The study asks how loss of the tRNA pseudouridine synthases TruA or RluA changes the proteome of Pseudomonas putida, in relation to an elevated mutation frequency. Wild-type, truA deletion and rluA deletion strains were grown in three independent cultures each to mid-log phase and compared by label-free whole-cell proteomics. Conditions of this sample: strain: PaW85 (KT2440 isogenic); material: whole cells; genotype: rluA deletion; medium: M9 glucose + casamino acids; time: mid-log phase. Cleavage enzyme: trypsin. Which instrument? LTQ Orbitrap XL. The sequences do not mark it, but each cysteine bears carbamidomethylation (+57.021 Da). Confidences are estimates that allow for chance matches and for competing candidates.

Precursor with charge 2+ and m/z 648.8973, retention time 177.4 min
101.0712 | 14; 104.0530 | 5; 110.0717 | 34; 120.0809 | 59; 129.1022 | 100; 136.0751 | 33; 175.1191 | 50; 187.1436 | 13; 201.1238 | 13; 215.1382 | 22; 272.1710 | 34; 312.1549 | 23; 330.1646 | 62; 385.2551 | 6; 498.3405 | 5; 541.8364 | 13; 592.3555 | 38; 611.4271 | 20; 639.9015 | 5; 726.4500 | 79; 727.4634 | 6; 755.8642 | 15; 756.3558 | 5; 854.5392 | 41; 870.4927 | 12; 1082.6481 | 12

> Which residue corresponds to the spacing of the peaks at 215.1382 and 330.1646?
The separation is 115.0264, consistent with aspartate (D) at residue mass 115.0269.

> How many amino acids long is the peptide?
Length: 11 residues.

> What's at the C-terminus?
The residue is arginine (R).

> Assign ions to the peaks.
175.1191 y1
187.1436 a2
215.1382 b2
272.1710 y2
312.1549 b3-H2O
330.1646 b3
385.2551 y3
498.3405 y4
541.8364 y9^2+
592.3555 y10^2+
611.4271 y5
639.9015 prec-H2O^2+
726.4500 y6
854.5392 y7
1082.6481 y9

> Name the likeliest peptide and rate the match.
LTDLKDLLLPR
Conf.: 95%
Could also be: LTDLKDLILPR - 5%

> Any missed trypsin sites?
The number of missed sites is 1: after K5.